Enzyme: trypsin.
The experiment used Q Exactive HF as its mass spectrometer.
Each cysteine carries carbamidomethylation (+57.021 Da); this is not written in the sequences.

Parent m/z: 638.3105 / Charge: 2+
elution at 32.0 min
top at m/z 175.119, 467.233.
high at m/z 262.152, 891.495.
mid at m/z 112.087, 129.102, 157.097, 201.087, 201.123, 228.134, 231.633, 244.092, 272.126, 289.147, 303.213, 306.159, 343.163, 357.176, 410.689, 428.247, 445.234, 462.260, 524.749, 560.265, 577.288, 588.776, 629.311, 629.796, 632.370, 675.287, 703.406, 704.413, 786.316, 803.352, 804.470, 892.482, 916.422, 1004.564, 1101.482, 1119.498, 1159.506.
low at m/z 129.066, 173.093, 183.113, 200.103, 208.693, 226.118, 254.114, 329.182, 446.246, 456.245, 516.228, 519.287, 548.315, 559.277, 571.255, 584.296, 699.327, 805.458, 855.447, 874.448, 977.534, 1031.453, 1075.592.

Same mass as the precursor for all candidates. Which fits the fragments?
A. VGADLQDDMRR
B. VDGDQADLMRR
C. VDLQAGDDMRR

A

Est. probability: 99%
Annotation: 112.087 = Imm-R-NH3 | 129.066 = internal-GA | 129.102 = a2 | 157.097 = b2 | 175.119 = y1 | 228.134 = b3 | 244.092 = internal-QD | 343.163 = b4 | 357.176 = internal-DLQ | 410.689 = y6²⁺ | 445.234 = y3-NH3 | 456.245 = b5 | 462.260 = y3 | 467.233 = y7²⁺ | 516.228 = y8-NH3²⁺ | 524.749 = y8²⁺ | 559.277 = y4-H2O | 560.265 = y9²⁺ | 577.288 = y4 | 584.296 = b6 | 588.776 = y10²⁺ | 629.311 = prec-H2O²⁺ | 629.796 = prec-NH3²⁺ | 675.287 = y5-NH3 | 699.327 = b7 | 803.352 = y6-NH3 | 916.422 = y7-NH3 | 1031.453 = y8-NH3 | 1159.506 = y10-NH3
Likely co-fragmented peptide: EAALSTALSEKR, 2+, precursor 638.35. Ions: 201.087 = b2 | 272.126 = b3 | 303.213 = y2 | 519.287 = y4 | 632.370 = y5 | 703.406 = y6 | 891.495 = y8